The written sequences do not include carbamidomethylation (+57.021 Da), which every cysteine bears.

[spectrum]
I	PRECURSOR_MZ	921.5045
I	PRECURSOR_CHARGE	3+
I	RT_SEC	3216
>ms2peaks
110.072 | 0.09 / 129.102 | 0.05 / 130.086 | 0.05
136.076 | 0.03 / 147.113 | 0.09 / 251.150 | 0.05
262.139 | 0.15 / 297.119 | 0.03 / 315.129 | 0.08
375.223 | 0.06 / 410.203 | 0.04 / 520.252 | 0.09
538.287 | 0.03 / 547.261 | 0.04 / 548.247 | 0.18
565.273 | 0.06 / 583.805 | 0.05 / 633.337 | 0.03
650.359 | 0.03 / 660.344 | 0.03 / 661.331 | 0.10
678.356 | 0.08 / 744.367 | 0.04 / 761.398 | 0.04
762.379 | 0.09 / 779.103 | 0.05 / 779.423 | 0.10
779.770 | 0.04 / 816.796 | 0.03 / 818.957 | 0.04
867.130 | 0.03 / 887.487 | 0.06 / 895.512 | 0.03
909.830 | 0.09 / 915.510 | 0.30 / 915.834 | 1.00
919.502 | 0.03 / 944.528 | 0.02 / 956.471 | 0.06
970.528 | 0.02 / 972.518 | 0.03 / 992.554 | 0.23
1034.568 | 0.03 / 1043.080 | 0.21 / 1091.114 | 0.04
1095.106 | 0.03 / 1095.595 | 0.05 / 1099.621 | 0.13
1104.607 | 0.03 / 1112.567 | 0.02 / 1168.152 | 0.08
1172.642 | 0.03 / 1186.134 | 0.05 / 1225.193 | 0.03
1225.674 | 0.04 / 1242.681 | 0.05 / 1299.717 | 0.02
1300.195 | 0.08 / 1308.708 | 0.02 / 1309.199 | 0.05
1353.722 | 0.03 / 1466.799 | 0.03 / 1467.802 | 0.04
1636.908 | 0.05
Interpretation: QGELHLTPLHGILQLRPSFSYLDK - 0.99
Modifications: none; Molecular formula: C127H200N34O35; Monoisotopic mass: 2761.4915 Da; Error: +0.0 ppm; Explained intensity: 85%; Bond coverage: 15 of 23; Protein: DNA-directed RNA polymerase III subunit RPC5 (POLR3E, Q9NVU0); Protein positions: 121-144; Residues whose order the peaks leave open: Q1-E3, P8-L9, G11-I12, Q14-L15, P17-S20
Matched peaks:
- parent-NH3(3+), 915.834
- parent-H2O(3+), 915.510
- y17(2+), 992.554
- y18(2+), 1043.080
- b5-NH3, 548.247
- y2, 262.139
- y19(2+), 1099.621
- b6-NH3, 661.331
- b7-NH3, 762.379
- imm. H, 110.072
- y1, 147.113
- b3, 315.129
- b23-NH3(2+), 1300.195
- b6, 678.356
- y20(2+), 1168.152
- b5, 565.273
- y15(2+), 887.487
- y3, 375.223
- y8, 956.471
- b22-NH3(2+), 1242.681
- b11-NH3(2+), 583.805
- b21-NH3(2+), 1186.134
- int(LH), 251.150
- y1-H2O, 129.102
- y14, 1636.908
- y1-NH3, 130.086
- y23-NH3(2+), 1309.199
- b5-H2O, 547.261
- y14(2+), 818.957
- b4-H2O, 410.203
- y12+i, 1467.802
- y19-NH3(2+), 1091.114
- b7-H2O, 761.398
- y12, 1466.799
- b16-NH3(2+), 895.512
- b20-NH3(2+), 1104.607
- b9-NH3, 972.518
- a6, 650.359
- b3-H2O, 297.119
- y21(3+), 816.796
- b6-H2O, 660.344
- y18-NH3(2+), 1034.568
- imm. Y, 136.076
- y11, 1353.722
- y4, 538.287
- y9, 1112.567
- b23(2+), 1308.708

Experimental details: The sample originates from Homo sapiens. Proteolytic enzyme: trypsin. Fragment ions were generated by HCD.